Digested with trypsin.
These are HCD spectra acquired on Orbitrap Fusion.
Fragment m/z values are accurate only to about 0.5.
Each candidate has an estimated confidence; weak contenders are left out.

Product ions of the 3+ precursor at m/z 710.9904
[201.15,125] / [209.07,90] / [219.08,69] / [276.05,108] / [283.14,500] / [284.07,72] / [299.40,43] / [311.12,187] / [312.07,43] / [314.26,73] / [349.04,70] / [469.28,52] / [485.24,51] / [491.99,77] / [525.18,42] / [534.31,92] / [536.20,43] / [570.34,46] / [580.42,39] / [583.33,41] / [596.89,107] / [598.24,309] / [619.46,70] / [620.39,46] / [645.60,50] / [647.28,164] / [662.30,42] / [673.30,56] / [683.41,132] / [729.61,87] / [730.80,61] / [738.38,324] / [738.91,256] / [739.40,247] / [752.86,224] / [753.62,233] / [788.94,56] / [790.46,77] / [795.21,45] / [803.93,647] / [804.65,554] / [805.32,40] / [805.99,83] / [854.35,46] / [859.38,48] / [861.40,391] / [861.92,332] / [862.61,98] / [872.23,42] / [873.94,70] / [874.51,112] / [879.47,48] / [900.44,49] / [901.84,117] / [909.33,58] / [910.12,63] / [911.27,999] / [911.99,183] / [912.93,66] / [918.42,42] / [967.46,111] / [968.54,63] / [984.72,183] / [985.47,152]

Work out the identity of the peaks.
276.05 is y2, 662.30 is y6, 790.46 is y7, 596.89 is y10++, 738.38 is y13++, 803.93 is y14++, 861.40 is y15++, 911.27 is y16++, 984.72 is y17++, 311.12 is b2, 525.18 is b4, 901.84 is y16-H2O++, 283.14 is a2

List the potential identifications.
- YFVDMPGEMRDQGVTETR - 99%